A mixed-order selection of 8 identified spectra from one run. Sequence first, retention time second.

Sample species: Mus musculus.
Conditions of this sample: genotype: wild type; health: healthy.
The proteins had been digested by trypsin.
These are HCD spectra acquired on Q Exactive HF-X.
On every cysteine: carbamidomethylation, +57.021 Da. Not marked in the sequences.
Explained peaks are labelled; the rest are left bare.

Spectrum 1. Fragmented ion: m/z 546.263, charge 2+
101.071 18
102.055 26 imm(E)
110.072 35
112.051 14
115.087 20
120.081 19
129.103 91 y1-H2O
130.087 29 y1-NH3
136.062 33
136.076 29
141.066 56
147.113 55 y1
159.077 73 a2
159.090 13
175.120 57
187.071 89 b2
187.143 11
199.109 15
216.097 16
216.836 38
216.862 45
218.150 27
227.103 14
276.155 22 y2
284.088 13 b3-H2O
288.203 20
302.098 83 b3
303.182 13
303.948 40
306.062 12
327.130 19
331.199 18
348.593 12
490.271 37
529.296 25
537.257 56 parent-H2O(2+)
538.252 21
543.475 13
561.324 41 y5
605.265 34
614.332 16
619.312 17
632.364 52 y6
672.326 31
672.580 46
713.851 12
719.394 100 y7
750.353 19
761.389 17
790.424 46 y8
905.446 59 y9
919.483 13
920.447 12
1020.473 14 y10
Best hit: ADDASAATIEK
Match confidence: 99%
Eluted at 33.4 min

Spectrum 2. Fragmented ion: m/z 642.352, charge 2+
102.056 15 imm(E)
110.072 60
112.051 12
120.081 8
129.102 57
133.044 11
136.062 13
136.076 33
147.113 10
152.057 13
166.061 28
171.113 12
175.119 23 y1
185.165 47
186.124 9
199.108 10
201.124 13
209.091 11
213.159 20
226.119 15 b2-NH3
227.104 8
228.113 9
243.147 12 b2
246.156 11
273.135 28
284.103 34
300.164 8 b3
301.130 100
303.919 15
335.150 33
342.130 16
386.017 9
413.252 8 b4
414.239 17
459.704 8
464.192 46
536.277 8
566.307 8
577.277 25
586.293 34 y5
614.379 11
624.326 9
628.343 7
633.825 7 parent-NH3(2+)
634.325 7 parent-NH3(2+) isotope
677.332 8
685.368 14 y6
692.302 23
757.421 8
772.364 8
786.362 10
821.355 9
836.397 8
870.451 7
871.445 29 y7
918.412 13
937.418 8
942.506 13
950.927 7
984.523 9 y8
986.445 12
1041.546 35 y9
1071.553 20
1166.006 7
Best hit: NKGLWVPEGQR
Match confidence: 90%
Eluted at 51.1 min

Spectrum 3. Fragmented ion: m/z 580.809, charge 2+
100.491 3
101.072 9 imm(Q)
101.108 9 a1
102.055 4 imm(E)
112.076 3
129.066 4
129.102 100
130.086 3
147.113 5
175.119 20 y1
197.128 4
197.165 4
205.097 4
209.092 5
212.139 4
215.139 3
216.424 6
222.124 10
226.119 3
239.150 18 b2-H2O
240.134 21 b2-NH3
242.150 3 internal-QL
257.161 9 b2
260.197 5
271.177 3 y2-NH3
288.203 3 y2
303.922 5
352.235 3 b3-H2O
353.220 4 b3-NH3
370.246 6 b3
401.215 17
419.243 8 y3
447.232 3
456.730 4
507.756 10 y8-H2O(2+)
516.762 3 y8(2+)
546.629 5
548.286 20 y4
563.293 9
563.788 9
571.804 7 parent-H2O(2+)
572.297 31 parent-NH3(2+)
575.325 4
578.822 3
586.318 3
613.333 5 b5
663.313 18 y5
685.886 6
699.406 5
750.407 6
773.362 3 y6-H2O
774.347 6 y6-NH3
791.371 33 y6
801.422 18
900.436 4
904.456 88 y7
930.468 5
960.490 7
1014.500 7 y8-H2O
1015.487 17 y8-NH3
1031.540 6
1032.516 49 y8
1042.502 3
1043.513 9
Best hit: KQLQDEMLR
Match confidence: 99%
Eluted at 45.1 min

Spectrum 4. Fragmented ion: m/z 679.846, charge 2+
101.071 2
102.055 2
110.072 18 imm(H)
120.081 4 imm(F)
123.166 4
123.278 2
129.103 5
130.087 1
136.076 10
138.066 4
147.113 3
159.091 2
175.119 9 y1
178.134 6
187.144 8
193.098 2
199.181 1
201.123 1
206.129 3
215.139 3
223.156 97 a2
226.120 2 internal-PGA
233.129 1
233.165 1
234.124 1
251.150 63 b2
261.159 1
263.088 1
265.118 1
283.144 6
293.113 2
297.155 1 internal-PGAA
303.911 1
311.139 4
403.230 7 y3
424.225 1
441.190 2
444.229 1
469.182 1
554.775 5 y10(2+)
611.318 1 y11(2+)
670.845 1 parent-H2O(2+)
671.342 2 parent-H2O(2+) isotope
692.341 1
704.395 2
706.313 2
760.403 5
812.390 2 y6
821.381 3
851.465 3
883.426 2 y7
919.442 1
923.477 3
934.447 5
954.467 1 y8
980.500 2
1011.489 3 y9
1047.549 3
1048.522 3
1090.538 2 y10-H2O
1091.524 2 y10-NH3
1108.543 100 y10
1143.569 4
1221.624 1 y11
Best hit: HIPGAAFFDIDR
Match confidence: 99%
Eluted at 85.2 min

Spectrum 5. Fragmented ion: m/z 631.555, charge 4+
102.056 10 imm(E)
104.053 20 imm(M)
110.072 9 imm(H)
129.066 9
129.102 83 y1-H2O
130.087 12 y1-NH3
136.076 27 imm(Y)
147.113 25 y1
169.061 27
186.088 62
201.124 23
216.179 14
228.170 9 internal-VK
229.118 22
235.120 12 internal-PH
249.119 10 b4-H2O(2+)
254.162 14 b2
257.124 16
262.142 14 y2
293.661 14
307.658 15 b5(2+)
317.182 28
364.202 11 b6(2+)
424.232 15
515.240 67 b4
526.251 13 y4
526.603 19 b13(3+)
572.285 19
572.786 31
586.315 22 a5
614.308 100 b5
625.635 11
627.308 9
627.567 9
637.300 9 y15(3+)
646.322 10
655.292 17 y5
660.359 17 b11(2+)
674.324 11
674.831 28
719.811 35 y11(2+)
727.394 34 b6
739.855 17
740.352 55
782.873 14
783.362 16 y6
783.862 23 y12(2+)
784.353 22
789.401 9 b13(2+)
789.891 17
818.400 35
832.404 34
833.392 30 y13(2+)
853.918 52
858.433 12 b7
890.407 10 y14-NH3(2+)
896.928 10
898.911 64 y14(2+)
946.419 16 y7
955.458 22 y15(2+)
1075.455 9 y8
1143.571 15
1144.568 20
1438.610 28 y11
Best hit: RPTCVIMVKPHEEYQETYDK
Match confidence: 99%
Eluted at 50.2 min

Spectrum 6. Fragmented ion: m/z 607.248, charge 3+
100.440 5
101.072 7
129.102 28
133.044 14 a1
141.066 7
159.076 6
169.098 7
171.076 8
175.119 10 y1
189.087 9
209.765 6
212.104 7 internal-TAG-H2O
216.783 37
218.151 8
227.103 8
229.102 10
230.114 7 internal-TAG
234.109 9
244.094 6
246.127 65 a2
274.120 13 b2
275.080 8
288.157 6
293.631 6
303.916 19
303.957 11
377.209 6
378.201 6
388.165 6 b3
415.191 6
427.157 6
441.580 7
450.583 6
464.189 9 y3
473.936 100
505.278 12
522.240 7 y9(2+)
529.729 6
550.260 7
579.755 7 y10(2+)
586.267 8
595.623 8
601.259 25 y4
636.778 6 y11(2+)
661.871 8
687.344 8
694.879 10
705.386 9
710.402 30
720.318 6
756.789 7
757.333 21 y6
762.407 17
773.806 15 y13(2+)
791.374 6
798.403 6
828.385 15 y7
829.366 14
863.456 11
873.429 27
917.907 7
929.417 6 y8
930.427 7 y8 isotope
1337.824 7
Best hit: CLNCNDNTAGVHCER
Match confidence: 99%
Eluted at 30.4 min

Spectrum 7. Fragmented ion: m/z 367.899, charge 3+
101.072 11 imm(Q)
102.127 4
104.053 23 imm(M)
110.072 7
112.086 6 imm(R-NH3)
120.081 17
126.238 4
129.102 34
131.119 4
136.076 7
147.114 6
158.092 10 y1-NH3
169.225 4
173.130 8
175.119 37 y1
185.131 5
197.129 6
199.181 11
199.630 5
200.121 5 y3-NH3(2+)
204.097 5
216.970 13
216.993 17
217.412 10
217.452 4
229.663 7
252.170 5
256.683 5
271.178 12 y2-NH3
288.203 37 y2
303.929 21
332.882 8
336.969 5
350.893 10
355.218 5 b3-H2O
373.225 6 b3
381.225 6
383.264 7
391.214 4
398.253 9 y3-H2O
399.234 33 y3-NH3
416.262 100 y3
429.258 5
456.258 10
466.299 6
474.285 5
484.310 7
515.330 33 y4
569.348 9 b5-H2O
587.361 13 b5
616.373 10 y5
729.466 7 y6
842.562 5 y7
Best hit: MKLLTVQLR
Match confidence: 98%
Eluted at 74.8 min

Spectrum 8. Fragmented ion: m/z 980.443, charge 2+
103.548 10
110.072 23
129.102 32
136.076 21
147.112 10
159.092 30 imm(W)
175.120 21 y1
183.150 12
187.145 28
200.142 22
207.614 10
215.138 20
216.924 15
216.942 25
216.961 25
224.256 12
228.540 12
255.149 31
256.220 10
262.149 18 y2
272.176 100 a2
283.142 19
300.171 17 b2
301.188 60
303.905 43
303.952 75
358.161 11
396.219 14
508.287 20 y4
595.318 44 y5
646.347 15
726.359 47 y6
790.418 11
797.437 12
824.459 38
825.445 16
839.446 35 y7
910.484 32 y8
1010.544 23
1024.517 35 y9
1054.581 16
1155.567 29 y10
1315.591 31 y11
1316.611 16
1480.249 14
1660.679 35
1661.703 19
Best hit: WLSEECMNAIMSFVSR
Match confidence: 99%
Eluted at 117.7 min